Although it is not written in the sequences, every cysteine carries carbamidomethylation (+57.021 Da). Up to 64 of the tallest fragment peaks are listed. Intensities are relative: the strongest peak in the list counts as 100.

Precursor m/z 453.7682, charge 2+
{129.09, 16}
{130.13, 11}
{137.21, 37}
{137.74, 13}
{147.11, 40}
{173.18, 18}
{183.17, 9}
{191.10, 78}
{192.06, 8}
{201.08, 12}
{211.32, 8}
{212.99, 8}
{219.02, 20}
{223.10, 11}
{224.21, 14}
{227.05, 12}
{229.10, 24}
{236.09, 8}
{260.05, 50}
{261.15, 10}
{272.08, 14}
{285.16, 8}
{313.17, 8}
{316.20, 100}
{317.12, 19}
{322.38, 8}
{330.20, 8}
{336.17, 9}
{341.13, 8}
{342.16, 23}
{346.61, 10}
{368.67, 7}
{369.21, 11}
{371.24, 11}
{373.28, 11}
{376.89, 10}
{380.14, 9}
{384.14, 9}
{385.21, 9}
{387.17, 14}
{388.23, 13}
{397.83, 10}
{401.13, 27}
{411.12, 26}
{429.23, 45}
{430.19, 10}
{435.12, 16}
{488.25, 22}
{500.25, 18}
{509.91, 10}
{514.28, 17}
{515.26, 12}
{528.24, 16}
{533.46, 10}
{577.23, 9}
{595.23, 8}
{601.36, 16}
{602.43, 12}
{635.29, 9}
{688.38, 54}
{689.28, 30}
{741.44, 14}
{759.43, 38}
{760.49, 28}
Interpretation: FASLDLLK
Certainty: 99%
Modified residues: none | Elemental formula: C43H71N9O12 | Mass error: -0.4 ppm | Explained intensity: 34% | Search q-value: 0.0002 | Source protein: Bifunctional riboflavin kinase/FMN adenylyltransferase (Tery_1864, Q114F4) | Protein positions: 342-349 | Organism: Trichodesmium erythraeum | Precursor neutral mass: 905.522 Da | Residues whose order the peaks leave open: none
Peak labels:
y(1)	147.11
y(2)	260.05
y(3)	373.28
y(4)	488.25
y(5)	601.36
y(6)	688.38
y(7)	759.43
b(2)	219.02
y(1)-H2O	129.09
y(7)-H2O	741.44
b(2)-H2O	201.08
a(2)	191.10
y(6) isotope	689.28

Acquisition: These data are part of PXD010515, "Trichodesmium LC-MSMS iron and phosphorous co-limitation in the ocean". Biological source: Trichodesmium erythraeum IMS101. Cleavage enzyme: trypsin. Spectra from Orbitrap Fusion. The fragment scans are low resolution (about ±0.5 m/z).